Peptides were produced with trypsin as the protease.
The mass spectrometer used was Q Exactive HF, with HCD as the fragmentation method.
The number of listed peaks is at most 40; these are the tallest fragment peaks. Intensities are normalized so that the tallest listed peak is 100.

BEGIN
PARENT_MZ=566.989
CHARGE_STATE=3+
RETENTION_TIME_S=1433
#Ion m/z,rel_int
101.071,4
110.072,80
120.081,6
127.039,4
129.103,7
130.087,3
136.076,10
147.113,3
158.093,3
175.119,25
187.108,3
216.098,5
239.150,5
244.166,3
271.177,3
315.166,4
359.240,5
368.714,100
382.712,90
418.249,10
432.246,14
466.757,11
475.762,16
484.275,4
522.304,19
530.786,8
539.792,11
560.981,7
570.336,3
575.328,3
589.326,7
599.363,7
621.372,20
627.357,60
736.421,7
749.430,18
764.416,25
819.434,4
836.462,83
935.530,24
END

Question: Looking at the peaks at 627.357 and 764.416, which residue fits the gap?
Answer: The difference is 137.059, which corresponds to histidine (H), residue mass 137.059.

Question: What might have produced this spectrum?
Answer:
* VRVTGGGHVSQVYAIR (0.99)

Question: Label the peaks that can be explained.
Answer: 175.119 y1; 359.240 y3; 522.304 y4; 621.372 y5; 749.430 y6; 836.462 y7; 935.530 y8; 570.336 b6; 627.357 b7; 764.416 b8; 382.712 b8++; 432.246 b9++; 475.762 b10++; 539.792 b11++; 589.326 b12++; 158.093 y1-NH3; 271.177 y2-NH3; 819.434 y7-NH3; 239.150 b2-NH3; 120.081 b2-NH3++; 466.757 b10-H2O++; 530.786 b11-H2O++; 599.363 a7; 736.421 a8; 560.981 precursor-H2O+++; 187.108 internal VS; 216.098 internal SQ; 315.166 internal VSQ; 101.071 Q immonium; 110.072 H immonium; 136.076 Y immonium

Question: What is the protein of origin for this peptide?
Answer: Small ribosomal subunit protein uS9A (RPS16A, P0CX51, Saccharomyces cerevisiae), residues 67 to 82.

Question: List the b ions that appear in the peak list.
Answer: b6, b7, b8, b9, b10, b11 and b12.

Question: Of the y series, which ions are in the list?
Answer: y1, y3, y4, y5, y6, y7 and y8.

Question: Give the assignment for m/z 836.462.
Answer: At m/z 836.462 the ion is y7, which denotes the last 7 residues (SQVYAIR), charge 1+.